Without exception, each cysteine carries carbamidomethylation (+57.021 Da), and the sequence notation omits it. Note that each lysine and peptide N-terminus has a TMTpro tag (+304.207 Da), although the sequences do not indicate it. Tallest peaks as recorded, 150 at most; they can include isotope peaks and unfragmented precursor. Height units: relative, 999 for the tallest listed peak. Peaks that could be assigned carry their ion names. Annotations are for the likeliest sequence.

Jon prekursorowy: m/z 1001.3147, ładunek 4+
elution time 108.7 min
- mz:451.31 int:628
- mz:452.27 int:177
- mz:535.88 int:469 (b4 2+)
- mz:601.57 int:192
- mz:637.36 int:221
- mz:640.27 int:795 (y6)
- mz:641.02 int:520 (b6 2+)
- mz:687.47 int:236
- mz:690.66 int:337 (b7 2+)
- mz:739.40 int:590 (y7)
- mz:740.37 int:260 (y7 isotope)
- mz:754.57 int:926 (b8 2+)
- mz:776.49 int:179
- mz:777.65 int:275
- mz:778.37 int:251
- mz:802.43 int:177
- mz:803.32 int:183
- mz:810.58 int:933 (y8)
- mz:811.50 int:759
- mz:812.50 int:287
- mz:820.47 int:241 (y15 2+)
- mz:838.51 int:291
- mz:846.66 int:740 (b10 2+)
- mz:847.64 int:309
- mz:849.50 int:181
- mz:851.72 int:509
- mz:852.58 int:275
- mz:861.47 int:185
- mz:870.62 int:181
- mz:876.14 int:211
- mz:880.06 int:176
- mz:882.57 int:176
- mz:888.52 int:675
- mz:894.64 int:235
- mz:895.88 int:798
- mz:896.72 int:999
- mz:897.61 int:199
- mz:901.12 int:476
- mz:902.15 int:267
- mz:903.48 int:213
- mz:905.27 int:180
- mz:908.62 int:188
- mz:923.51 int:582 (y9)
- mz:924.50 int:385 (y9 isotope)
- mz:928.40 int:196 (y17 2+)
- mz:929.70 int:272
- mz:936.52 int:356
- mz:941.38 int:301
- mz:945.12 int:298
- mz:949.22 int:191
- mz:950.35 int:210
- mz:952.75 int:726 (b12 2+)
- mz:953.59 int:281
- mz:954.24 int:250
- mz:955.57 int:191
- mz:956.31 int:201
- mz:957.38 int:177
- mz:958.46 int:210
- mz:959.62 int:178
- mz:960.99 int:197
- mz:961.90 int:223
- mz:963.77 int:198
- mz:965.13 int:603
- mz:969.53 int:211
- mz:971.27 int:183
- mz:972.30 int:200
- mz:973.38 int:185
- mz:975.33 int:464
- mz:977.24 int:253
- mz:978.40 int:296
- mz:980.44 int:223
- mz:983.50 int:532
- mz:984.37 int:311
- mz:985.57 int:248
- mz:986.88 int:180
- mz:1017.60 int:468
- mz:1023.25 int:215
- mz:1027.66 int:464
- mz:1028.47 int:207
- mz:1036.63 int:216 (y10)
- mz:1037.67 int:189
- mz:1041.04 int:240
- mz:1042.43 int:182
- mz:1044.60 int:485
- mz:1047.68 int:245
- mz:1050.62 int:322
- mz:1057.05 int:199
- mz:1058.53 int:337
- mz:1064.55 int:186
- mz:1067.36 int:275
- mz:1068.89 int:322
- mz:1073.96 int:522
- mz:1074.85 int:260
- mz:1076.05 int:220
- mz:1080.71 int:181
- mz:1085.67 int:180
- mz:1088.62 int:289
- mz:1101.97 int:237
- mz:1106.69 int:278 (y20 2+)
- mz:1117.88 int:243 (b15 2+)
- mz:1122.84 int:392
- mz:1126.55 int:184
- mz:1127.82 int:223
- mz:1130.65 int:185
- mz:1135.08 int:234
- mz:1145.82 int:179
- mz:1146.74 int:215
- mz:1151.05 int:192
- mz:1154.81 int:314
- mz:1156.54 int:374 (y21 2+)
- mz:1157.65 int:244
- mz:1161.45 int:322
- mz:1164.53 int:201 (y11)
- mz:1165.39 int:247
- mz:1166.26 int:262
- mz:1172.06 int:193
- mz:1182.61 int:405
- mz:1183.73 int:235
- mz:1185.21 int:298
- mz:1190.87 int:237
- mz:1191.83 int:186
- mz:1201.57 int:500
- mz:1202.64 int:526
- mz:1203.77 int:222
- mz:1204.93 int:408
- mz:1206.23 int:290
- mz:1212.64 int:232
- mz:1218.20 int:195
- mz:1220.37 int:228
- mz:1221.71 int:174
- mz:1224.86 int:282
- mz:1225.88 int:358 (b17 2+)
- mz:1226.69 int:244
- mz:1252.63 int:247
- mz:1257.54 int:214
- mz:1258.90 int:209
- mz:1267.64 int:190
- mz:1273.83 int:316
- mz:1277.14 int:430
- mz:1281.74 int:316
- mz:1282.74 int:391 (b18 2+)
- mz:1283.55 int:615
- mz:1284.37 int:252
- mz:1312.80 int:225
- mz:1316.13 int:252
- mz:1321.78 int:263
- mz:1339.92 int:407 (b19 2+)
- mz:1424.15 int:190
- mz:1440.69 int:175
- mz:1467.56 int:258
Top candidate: SVFKPIVQIAVIENSESLDCQLLAVTHAGVR
Confidence in the match: 0.99
Runners-up: nothing close
Chemical formula: C166[13C]14H299N43[15N]4O52S
Theoretical neutral mass: 4001.2269 Da
Error: +0.7 ppm
Bond coverage: 19 of 30
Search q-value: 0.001
From protein: Nuclear pore complex protein Nup155 (NUP155, O75694)
Position in protein: 337-367
Species: Homo sapiens
Measured neutral mass: 4001.230 Da
Order not fixed by the main ion series: S1-K4, P5-I6, I9-A10, E13-N14, T26-R31

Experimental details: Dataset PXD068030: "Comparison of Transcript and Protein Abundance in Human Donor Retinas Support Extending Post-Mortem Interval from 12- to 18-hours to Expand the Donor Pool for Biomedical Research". Source species: Homo sapiens. Sample details: material: retina (macular punch inferior to fovea); mixed in multiplex: post-mortem interval 12 h and 18 h, 7 donors; fraction: high pH fraction 34% acetonitrile. Protease: trypsin. Acquisition details: instrument Orbitrap Eclipse, fragmentation CID. Fragment tolerance: 0.5 m/z.